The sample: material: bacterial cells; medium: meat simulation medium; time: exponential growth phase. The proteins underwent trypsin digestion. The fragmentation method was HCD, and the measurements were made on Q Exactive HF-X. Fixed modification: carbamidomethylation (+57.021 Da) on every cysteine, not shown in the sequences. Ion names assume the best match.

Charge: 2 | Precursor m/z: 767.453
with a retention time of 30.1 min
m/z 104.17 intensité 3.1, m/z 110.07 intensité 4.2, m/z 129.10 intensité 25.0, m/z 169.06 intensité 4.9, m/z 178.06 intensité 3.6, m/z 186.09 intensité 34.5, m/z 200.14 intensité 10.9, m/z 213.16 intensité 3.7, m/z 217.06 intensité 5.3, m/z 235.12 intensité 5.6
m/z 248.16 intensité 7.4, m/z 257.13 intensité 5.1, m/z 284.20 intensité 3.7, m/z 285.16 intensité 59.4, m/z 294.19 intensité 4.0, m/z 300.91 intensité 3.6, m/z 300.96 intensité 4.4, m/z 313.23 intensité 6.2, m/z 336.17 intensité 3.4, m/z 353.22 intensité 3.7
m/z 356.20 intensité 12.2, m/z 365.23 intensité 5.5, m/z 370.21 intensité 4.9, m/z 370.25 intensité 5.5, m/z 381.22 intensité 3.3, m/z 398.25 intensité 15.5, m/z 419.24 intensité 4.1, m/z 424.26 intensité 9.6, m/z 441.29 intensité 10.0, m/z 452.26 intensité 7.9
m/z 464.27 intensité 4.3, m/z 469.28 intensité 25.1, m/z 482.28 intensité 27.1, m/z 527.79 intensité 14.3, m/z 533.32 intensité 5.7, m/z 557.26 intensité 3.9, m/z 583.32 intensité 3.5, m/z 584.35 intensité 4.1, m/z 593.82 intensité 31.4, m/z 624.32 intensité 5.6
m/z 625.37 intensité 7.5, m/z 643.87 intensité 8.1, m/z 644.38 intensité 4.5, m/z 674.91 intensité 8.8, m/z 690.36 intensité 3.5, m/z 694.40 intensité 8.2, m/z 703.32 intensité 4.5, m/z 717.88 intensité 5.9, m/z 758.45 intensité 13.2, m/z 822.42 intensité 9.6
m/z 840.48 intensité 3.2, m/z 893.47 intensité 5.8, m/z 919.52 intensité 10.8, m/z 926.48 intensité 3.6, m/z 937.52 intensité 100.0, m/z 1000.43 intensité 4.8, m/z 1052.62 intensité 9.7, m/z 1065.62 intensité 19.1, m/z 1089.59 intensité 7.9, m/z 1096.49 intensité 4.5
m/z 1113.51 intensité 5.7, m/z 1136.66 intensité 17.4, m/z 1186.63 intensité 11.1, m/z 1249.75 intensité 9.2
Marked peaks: {"imm H": 110.07, "y1-H2O": 129.10, "b2-NH3": 169.06, "b2": 186.09, "internal AK": 200.14, "internal VL": 213.16, "internal PH": 235.12, "y2": 248.16, "internal VLA": 284.20, "b3": 285.16, "internal LAK": 313.23, "internal TPH": 336.17, "internal KPGS": 370.21, "a4": 370.25, "b4-NH3": 381.22, "b4": 398.25, "a5": 441.29, "b5-NH3": 452.26, "y4-H2O": 464.27, "b5": 469.28, "y4": 482.28, "y10^2": 533.32, "y5": 583.32, "y12^2": 625.37, "b13^2": 643.87, "y13^2": 674.91, "b14^2": 694.40, "precursor-H2O^2": 758.45, "y8": 840.48, "y9-H2O": 919.52, "y9": 937.52, "b11": 1052.62, "y10": 1065.62, "y11": 1136.66, "y12": 1249.75}
Interpretation: GQVLAKPGSITPHTK, probability 65%; GQVIAKPGSITPHTK, probability 30%
The I/L forms fit the peaks equally well.
Observed mass: 1532.891 Da